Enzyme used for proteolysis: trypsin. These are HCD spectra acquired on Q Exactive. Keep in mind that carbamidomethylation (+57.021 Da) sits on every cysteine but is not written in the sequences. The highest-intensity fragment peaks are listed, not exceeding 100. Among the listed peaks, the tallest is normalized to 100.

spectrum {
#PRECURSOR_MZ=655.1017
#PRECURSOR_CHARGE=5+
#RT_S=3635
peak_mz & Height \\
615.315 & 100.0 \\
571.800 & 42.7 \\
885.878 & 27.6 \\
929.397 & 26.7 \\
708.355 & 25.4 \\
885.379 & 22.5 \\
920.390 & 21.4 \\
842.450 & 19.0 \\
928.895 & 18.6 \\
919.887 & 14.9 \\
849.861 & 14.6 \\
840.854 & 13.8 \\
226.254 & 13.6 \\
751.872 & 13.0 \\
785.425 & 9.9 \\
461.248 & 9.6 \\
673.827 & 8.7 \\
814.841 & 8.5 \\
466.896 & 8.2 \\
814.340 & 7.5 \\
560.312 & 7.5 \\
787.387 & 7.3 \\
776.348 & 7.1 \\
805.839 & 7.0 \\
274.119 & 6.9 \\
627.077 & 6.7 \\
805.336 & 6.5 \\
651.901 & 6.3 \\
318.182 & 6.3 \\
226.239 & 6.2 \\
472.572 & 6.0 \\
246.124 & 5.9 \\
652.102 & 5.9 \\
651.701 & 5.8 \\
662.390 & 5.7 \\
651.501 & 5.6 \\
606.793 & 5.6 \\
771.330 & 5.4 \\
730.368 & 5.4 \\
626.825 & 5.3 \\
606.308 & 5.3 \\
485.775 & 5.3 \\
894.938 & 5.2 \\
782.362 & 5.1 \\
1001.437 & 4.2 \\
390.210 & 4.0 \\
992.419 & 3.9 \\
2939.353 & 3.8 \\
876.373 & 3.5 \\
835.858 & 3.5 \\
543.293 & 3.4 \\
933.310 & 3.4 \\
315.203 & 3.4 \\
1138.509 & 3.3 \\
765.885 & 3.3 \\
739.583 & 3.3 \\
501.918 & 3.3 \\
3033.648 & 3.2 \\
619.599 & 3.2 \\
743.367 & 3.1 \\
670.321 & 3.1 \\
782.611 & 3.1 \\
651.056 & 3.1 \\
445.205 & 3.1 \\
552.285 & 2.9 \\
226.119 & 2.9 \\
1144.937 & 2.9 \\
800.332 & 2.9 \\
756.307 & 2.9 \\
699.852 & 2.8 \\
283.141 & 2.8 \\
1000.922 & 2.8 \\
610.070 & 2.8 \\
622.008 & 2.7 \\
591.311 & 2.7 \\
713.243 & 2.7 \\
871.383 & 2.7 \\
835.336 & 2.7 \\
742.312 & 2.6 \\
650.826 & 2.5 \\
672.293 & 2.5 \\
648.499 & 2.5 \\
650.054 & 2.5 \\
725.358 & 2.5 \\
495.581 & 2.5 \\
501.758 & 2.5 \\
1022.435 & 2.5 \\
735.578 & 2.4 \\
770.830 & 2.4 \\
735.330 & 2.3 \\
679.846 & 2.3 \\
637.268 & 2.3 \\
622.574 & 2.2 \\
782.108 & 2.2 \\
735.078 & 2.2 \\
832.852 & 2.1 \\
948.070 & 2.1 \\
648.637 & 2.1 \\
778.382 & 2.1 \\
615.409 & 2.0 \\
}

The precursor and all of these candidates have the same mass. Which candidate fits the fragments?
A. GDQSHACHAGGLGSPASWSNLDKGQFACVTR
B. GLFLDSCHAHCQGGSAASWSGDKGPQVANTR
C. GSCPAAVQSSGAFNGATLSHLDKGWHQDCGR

Option B. Series b and y, matched ions: 1 for A, 23 for B and 2 for C.

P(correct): 99%
Annotated peaks: y3 +NTR = 390.21; y4 +A = 461.25; y5 +V = 560.31; y7 +PQ = 785.43; y8 +G = 842.45; y9++ +K = 485.78; y10++ +D = 543.29; y11++ +G = 571.80; y12++ +S = 615.32; y13++ +W = 708.36; y13+++ = 472.57; y14++ +S = 751.87; y15++ +A = 787.39; y18++ +GSA = 894.94; b3 +GLF = 318.18; b10 = 1138.51; b13++ +CQG = 742.31; b14++ +G = 770.83; b15++ +S = 814.34; b16++ +A = 849.86; b17++ +A = 885.38; b18++ +S = 928.90; b18+++ = 619.60; y12-H2O++ = 606.31; y15-H2O++ = 778.38; b15-H2O++ = 805.34; b16-H2O++ = 840.85; b17-H2O++ = 876.37; b18-H2O++ = 919.89; b18-NH3++ = 920.39; p-H2O^5 = 651.50; p-NH3^5 = 651.70; int(PQ) = 226.12; int(SW-CO) = 246.12; int(SW) = 274.12; int(GPQ) = 283.14; p-NH3^5 isotope = 651.90; p-NH3^5 2nd isotope = 652.10; b15-H2O++ isotope = 805.84; b15++ isotope = 814.84; b17++ isotope = 885.88; b18++ isotope = 929.40